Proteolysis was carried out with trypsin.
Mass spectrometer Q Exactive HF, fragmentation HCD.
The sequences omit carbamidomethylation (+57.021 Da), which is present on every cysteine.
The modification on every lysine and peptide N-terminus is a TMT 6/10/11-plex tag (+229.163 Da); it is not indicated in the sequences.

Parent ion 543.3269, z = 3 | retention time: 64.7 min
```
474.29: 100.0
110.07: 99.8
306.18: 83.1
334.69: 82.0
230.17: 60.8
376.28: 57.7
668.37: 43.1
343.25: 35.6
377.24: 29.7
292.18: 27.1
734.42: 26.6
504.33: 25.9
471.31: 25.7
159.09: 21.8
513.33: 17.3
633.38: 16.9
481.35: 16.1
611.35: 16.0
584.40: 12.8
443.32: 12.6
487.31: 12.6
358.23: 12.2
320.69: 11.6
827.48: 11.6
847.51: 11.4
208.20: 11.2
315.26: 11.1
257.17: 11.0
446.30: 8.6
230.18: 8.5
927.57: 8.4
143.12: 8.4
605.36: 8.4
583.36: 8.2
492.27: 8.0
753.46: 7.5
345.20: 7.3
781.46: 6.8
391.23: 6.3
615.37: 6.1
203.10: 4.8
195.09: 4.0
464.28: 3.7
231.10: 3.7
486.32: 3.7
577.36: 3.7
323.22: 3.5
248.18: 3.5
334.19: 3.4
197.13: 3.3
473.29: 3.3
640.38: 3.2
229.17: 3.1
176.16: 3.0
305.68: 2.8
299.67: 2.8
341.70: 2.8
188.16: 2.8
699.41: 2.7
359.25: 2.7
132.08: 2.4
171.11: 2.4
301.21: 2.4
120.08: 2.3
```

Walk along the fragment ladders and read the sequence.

The neutral mass calculated from the precursor m/z 543.3269 and charge 3+ is 1626.959 Da.

From the C-terminus, the y series, with water plus one proton (19.018) as its origin:
y1 376.28: +357.26 = K(+229.16)
y2 504.33: +128.05 = Q
y3 633.38: +129.05 = E
y4 734.42: +101.04 = T
y5 847.51: +113.09 = L/I
Spacing between the final y ion and MH+: 780.46 = an unassigned stretch

b ladder (N-terminus first), start = proton (1.007):
b1 343.25: +342.24 = L/I with the terminal +229.16
b2 474.29: +131.04 = M
b3 611.35: +137.06 = H
b4 668.37: +57.02 = G
b5 781.46: +113.09 = L/I

Peptide: LMHGILTEQK | calculated mass: 1626.953 Da. Telling L from I takes more than these masses.

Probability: 0.99
Marked peaks: 376.28 y1 | 504.33 y2 | 633.38 y3 | 734.42 y4 | 847.51 y5 | 343.25 b1 | 474.29 b2 | 611.35 b3 | 306.18 b3(2+) | 668.37 b4 | 334.69 b4(2+) | 781.46 b5 | 391.23 b5(2+) | 359.25 y1-17 | 486.32 y2-18 | 487.31 y2-17 | 615.37 y3-18 | 315.26 a1 | 446.30 a2 | 583.36 a3 | 640.38 a4 | 753.46 a5 | 143.12 internal GI-28 | 171.11 internal GI | 195.09 internal HG | 203.10 internal TE-28 | 231.10 internal TE | 110.07 Imm-H | 230.17 tag ion
Likely interfering peptide: AGIIQDTWHK [z=3] - 358.23 b2 | 471.31 b3 | 513.33 y2 | 584.40 b4 | 699.41 y3 | 827.48 b6